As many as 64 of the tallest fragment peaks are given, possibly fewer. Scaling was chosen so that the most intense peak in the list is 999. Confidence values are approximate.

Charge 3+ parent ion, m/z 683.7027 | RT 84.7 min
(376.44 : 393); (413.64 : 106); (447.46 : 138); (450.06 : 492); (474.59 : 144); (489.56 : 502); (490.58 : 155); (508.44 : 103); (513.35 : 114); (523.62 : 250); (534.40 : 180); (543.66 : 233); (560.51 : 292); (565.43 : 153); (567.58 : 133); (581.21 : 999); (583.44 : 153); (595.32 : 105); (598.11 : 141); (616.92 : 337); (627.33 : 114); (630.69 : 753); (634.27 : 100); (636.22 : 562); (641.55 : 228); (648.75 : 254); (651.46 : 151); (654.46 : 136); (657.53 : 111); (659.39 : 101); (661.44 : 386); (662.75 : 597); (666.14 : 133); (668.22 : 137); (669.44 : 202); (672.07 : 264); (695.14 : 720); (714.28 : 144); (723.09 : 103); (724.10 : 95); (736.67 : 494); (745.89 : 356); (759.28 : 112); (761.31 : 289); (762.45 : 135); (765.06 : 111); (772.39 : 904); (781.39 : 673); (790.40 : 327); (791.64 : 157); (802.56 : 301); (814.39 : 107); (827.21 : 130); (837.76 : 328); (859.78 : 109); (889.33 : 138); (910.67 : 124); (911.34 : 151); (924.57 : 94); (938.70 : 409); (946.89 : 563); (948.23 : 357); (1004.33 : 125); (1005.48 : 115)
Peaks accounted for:
376.44 y_1 +K[+229.1629]
489.56 y_2 +I
560.51 y_3 +A
661.44 y_4 +T
790.40 y_5 +E
759.28 y_11²⁺
802.56 y_12²⁺ +S
450.06 b_6²⁺
523.62 b_7²⁺ +F
581.21 b_8²⁺ +D
630.69 b_9²⁺ +V
837.76 b_13²⁺
490.58 y_2+i
Peptide call: [+229.1629]-SESEVHFDVETAIK[+229.1629] (confidence 0.99)
PTMs: a TMT 6/10/11-plex tag on the N-terminus and a TMT 6/10/11-plex tag on K14 | Elemental formula: C85[13C]8H147N19[15N]2O30 | Calculated monoisotopic mass: 2048.0832 Da | Error: +1.5 ppm | Matched intensity: 31% | Species: Homo sapiens | Order taken from the database: S1-E2, E4-H6

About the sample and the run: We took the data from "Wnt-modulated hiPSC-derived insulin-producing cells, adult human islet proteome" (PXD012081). Sample origin: Homo sapiens. Conditions of this sample: run type: fraction series; material: hiPSC-derived pancreatic endocrine cells and adult pancreatic islets (mixed in TMT pool); extract: basic pH reversed-phase peptide fraction. Cleaved with trypsin. Measured on Orbitrap Fusion (CID). Low-resolution MS/MS; allow 0.5 m/z on fragment masses.